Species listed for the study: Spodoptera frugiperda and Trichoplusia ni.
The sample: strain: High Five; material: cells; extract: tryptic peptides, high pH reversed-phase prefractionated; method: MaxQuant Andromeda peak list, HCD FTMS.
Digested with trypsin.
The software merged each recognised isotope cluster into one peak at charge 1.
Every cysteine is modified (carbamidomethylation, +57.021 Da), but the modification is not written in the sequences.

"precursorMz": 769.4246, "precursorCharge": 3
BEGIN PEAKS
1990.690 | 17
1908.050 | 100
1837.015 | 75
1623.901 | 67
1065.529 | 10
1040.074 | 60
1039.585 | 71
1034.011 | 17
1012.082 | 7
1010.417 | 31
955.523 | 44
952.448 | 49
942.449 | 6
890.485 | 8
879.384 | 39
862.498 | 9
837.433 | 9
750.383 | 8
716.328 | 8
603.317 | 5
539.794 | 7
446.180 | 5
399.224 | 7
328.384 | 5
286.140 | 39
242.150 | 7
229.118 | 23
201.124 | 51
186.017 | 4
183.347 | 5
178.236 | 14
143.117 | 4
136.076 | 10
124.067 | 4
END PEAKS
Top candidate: DLGLANVGIALDDRGRVPVNNK
Confidence: 0.60
Precursor neutral mass: 2305.252 Da
Ion assignments: 1623.901 (y15), 1837.015 (y17), 1908.050 (y18), 1039.585 (y20 2+), 229.118 (b2), 286.140 (b3), 399.224 (b4), 201.124 (a2), 242.150 (int. GLA)